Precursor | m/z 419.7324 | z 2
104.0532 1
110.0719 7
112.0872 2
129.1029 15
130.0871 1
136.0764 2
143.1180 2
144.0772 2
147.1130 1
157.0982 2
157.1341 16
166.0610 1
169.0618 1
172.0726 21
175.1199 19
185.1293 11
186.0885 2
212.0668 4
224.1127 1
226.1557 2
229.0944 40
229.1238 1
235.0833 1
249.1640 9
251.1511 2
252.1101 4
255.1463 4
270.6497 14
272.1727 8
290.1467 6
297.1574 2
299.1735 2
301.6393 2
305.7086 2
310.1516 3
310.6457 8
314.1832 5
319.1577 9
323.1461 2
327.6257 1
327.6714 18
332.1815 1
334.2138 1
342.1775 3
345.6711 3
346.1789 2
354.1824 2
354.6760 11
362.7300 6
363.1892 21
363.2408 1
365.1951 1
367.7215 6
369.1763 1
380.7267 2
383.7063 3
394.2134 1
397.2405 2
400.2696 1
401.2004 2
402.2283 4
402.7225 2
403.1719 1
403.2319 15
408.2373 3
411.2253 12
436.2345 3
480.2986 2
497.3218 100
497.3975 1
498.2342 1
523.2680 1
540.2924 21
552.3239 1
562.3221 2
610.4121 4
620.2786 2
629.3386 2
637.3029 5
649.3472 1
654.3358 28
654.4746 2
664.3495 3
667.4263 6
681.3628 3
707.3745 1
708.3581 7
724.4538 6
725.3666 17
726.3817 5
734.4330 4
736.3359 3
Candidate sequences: {"LANHLDR": "almost certain"}
Chemical formula: C35H59N13O11; Calculated mass: 837.4457 Da; Error: +5.4 ppm; Bonds covered: 6 of 6; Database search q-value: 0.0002; From protein: Glycosyltransferase (C3Y92_20040, A0A4V0YRF1); Observed mass: 837.450 Da
Marked peaks: 110.0719 H immonium, 112.0872 R-NH3 immonium, 157.1341 a2, 175.1199 y1, 185.1293 b2, 270.6497 y4^2, 290.1467 y2, 299.1735 b3, 319.1577 y5-NH3^2, 323.1461 int. ANH, 327.6714 y5^2, 354.1824 y6-H2O^2, 354.6760 y6-NH3^2, 363.1892 y6^2, 365.1951 int. NHL, 403.2319 y3, 408.2373 a4, 436.2345 b4, 523.2680 y4-NH3, 540.2924 y4, 637.3029 y5-NH3, 654.3358 y5, 664.3495 b6, 725.3666 y6
Probably mixed in: NGGIPKPR, 2+, precursor 419.75. Ions: 172.0726 b2, 229.0944 b3, 272.1727 y2, 342.1775 b4, 400.2696 y3, 497.3218 y4, 667.4263 y6, 724.4538 y7

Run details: Sample details: material: cells; genotype: wild type; treatment: electron donor: methanol; dose: 20 mM; medium: sulfate basal medium with cobalt and vitamin B12; time: mid-exponential phase. The digest was prepared with trypsin. Acquisition: HCD on Orbitrap Exploris 480.